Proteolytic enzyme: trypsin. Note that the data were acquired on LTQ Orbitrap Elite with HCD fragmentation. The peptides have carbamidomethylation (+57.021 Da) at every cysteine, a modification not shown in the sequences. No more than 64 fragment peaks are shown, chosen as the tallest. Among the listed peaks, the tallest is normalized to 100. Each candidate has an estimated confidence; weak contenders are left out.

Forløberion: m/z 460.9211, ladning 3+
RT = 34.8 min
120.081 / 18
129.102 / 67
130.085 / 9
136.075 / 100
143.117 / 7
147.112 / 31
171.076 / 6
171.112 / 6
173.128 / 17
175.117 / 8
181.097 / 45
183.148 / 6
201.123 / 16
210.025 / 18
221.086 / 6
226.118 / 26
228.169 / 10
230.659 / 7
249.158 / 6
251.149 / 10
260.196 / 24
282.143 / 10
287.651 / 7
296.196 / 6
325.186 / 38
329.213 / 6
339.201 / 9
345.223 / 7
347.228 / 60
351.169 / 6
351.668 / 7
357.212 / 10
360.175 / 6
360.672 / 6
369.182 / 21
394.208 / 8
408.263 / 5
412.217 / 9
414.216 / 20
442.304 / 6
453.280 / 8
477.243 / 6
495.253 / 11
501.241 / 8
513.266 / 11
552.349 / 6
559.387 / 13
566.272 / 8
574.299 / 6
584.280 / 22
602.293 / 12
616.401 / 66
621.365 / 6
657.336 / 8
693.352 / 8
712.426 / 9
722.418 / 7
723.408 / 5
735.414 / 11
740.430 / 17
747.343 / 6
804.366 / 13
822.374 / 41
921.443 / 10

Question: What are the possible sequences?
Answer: YLHSTYGVISLK (0.99)

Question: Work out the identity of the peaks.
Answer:
129.102	y1-H2O+
130.085	y1-NH3+
136.075	imm. Y
147.112	y1+
173.128	internal IS-CO
201.123	internal IS
230.659	y4++
249.158	a2+
251.149	internal LH
260.196	y2+
347.228	y3+
357.212	internal GVIS
414.216	b3+
442.304	y4-H2O+
501.241	b4+
574.299	a5+
584.280	b5-H2O+
602.293	b5+
616.401	y6+
747.343	b6-H2O+
804.366	b7-H2O+
822.374	b7+
921.443	b8+

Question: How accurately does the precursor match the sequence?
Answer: The computed m/z is 460.9222; the error is therefore -2.5 ppm.